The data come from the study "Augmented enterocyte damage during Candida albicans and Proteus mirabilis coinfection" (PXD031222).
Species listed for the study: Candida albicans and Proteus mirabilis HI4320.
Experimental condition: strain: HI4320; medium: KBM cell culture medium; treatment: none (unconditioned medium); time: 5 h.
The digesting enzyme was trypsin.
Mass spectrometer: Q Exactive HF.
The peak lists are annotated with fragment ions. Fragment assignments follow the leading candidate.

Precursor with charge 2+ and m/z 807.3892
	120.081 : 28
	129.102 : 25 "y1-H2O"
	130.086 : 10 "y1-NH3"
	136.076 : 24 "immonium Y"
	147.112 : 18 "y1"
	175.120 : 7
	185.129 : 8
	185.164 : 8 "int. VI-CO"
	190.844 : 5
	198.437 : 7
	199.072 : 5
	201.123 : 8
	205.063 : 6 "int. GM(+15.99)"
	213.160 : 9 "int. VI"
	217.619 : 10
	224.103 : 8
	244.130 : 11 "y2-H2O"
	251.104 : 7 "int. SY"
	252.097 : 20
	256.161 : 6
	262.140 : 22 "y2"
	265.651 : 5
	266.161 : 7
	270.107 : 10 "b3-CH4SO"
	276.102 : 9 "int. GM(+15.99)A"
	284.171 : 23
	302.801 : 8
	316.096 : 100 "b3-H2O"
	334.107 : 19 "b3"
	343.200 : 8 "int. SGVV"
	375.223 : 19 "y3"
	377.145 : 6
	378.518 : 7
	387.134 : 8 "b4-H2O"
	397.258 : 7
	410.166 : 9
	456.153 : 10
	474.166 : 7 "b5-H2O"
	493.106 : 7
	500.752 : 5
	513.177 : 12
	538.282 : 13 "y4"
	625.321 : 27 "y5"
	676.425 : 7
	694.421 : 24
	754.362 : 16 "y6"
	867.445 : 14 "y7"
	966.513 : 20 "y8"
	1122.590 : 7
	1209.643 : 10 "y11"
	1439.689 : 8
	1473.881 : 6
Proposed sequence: EGM(+15.99)ASGVVIESYLDK
Confidence: almost certain, 99%
Runners-up: nothing close
Chemical formula: C69H112N16O26S | Monoisotopic mass: 1612.7654 Da | Share of listed intensity explained: 61% | Bond coverage: 10 of 14 | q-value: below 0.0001 | Protein match: Translation initiation factor IF-2 (infB, B4F2B9) | Location: 588-602 | Taxon: Proteus mirabilis | Neutral mass: 1612.764 Da